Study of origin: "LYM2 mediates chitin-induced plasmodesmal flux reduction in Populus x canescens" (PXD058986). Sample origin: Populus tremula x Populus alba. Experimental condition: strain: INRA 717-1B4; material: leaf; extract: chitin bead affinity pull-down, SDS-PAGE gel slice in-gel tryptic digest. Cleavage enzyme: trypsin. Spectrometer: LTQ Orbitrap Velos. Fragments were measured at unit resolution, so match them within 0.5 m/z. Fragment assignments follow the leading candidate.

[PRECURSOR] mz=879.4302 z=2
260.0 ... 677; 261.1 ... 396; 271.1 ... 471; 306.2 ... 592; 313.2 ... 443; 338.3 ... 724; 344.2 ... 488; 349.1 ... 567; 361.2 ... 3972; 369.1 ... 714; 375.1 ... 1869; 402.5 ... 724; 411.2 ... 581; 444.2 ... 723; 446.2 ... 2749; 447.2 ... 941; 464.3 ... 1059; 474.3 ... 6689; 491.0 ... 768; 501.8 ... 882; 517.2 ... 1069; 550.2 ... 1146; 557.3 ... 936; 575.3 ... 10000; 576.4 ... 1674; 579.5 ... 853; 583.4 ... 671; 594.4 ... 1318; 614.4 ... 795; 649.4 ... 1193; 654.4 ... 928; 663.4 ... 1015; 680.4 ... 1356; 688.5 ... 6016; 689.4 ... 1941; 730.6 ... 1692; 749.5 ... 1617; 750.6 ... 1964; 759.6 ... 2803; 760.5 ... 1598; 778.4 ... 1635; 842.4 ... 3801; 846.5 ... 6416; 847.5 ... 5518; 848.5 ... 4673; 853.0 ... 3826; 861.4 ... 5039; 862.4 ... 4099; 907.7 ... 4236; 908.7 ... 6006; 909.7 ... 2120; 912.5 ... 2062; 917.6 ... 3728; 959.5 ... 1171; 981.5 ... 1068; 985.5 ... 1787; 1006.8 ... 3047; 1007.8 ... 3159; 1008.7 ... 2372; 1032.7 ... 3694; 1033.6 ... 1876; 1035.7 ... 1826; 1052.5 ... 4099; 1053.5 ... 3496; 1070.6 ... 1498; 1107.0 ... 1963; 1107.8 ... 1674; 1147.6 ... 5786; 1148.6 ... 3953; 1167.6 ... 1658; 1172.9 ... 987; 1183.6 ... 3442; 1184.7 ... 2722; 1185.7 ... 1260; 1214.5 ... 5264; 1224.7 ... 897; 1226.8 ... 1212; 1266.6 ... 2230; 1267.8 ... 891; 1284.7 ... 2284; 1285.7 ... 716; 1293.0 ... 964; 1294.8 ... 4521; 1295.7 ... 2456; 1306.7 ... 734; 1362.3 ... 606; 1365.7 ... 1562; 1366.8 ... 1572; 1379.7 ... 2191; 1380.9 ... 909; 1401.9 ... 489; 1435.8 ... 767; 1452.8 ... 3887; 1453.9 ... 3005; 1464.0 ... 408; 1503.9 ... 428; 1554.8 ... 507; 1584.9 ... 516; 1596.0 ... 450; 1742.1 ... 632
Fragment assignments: 306.2 -> b2; 344.2 -> y2-NH3; 361.2 -> y2; 375.1 -> b3-H2O; 446.2 -> b4-H2O; 447.2 -> b4-H2O 13C; 464.3 -> b4; 474.3 -> y3; 557.3 -> y4-H2O; 575.3 -> y4; 576.4 -> y4 13C; 583.4 -> a5; 688.5 -> y5; 689.4 -> y5 13C; 759.6 -> y6; 760.5 -> y6 13C; 846.5 -> y7; 912.5 -> b8; 917.6 -> y8; 981.5 -> b9-H2O; 1032.7 -> y9; 1033.6 -> y9 13C; 1070.6 -> b10; 1147.6 -> y10; 1148.6 -> y10 13C; 1183.6 -> b11; 1184.7 -> b11 13C; 1266.6 -> b12-H2O; 1284.7 -> b12; 1285.7 -> b12 13C; 1294.8 -> y11; 1295.7 -> y11 13C; 1365.7 -> y12; 1366.8 -> y12 13C; 1379.7 -> b13-H2O; 1380.9 -> b13-H2O 13C; 1435.8 -> y13-NH3; 1452.8 -> y13; 1453.9 -> y13 13C
Peptide matches:
* (+57.02)-FTSAFDDASALTLWR | fair
Precursor neutral mass: 1756.846 Da